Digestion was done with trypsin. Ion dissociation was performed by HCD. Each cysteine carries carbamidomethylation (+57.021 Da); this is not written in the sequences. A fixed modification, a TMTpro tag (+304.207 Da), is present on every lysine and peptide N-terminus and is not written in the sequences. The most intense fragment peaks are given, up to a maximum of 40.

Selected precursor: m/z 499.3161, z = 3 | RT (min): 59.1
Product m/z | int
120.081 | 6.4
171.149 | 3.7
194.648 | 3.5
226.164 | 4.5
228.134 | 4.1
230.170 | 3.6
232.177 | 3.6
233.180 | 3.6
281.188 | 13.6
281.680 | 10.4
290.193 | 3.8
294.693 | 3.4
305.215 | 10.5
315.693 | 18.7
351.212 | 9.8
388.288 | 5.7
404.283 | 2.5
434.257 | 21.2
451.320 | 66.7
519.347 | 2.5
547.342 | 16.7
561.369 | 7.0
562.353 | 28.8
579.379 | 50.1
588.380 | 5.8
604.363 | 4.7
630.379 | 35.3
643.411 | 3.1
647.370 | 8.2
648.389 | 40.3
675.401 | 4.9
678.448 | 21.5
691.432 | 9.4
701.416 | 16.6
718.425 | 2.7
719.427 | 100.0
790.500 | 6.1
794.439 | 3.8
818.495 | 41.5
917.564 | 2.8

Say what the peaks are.
451.320 y(1) +K | 226.164 y(1)^2 | 579.379 y(2) +Q | 290.193 y(2)^2 | 678.448 y(3) +V | 434.257 b(1) +E | 547.342 b(2) +L | 648.389 b(3) +T | 719.427 b(4) +A | 818.495 b(5) +V | 917.564 b(6) +V | 561.369 y(2)-18 | 562.353 y(2)-17 | 281.680 y(2)-17^2 | 630.379 b(3)-18 | 701.416 b(4)-18 | 519.347 a(2) | 691.432 a(4) | 790.500 a(5) | 228.134 int VQ | 305.215 tag ion

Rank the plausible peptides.
* ELTAVVQK	confident, 99%